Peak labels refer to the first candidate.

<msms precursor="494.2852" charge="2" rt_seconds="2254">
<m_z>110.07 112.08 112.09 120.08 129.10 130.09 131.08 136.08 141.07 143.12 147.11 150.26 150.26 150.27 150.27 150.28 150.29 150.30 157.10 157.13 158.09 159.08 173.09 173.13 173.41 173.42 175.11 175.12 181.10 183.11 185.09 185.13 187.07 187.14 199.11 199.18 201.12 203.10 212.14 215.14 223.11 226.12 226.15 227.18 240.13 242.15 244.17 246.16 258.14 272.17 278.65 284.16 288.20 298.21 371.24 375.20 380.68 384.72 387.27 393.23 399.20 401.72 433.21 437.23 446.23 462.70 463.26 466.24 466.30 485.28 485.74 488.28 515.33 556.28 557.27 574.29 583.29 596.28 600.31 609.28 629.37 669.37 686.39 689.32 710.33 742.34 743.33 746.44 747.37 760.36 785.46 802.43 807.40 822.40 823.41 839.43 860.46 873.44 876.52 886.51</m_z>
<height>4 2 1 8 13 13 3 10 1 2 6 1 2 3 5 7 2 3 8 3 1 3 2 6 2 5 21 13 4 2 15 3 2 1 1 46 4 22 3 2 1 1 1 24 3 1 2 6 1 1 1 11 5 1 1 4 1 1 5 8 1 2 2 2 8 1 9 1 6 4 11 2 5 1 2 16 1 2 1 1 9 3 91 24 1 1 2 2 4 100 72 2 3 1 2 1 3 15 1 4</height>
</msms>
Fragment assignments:
y1	175.12
y2	288.20
y3	387.27
y4	515.33
y5	629.37
y6	686.39
y7	785.46
y7(2+)	393.23
y8	886.51
b2	203.10
y1-17	158.09
y6-17	669.37
y7-17(2+)	384.72
b2-18	185.09
b3-18	284.16
a2	175.11
p-18(2+)	485.28
internal TVG-18	240.13
internal TVG	258.14
internal VGNQ	399.20
Imm-R-17	112.09
Peptide: TTVGNQVIR - 99%
Mods: none | Theoretical neutral mass: 986.5509 Da | Error: +5.0 ppm | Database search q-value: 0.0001 | Observed mass: 986.556 Da | Order taken from the database: none
Likely also present: LLADQAEAR [z=2] - b2 227.18, y2 246.16, b3 298.21, y3 375.20, y4 446.23, y5 574.29, y6 689.32, y7 760.36, y8 873.44

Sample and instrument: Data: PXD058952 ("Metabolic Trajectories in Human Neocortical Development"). In terms of species, the sample is from Homo sapiens. The digesting enzyme was trypsin. Acquisition: HCD on Orbitrap Fusion.